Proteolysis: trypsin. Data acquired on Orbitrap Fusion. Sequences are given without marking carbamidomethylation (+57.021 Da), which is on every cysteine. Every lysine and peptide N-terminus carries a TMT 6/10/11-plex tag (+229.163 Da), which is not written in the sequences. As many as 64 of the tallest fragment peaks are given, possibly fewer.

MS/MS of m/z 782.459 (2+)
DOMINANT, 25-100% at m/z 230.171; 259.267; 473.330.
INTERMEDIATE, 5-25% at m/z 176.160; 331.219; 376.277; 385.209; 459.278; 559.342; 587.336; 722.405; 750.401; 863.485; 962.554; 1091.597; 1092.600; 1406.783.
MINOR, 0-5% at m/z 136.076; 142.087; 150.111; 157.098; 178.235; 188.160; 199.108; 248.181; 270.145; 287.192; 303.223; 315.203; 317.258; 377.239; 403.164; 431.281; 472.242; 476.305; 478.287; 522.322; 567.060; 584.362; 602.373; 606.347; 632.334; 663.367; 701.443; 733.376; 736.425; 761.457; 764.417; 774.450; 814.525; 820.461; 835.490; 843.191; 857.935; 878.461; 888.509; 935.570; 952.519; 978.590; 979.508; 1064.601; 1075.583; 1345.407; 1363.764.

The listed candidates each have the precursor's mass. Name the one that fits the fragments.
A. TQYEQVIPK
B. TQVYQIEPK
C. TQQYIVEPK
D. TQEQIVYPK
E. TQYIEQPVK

TQQYIVEPK, labeled C. Ion matches (b and y): 5 for A, 7 for B, 12 for C, 5 for D and 3 for E.

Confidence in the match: 0.99
Assignments: 136.076 (Y immonium) | 230.171 (tag ion) | 303.223 (a_1) | 331.219 (b_1) | 376.277 (y_1) | 431.281 (a_2) | 459.278 (b_2) | 473.330 (y_2) | 559.342 (a_3) | 584.362 (y_3-H2O) | 587.336 (b_3) | 602.373 (y_3) | 701.443 (y_4) | 722.405 (a_4) | 733.376 (b_4-NH3) | 750.401 (b_4) | 814.525 (y_5) | 835.490 (a_5) | 863.485 (b_5) | 962.554 (b_6) | 1091.597 (b_7) | 1092.600 (b_7 isotope)